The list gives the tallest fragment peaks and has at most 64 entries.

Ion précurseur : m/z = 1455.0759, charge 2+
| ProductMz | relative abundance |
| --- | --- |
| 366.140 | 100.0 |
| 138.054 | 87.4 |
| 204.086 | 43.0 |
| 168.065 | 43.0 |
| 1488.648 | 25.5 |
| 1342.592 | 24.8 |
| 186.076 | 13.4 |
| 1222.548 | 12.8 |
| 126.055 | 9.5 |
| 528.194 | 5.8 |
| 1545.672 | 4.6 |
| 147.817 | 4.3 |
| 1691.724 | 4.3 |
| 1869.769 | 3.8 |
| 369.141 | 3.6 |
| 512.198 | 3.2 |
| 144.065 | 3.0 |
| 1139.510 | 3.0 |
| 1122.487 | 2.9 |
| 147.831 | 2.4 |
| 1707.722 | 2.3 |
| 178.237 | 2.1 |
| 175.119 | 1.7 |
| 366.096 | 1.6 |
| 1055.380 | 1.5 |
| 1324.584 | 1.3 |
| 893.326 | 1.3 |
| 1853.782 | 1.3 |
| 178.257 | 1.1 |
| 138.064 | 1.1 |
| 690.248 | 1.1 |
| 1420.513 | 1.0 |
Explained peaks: no ion series assigned
Candidate peptides: not identified
Precursor neutral mass: 2908.137 Da

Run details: The sample originates from Homo sapiens. The sample: material: blood plasma, purified IgG; clinical group: prostate carcinoma; extract: HILIC N-glycopeptide enrichment. The proteins were cleaved with trypsin. Instrument = Orbitrap Fusion Lumos; fragmentation = HCD.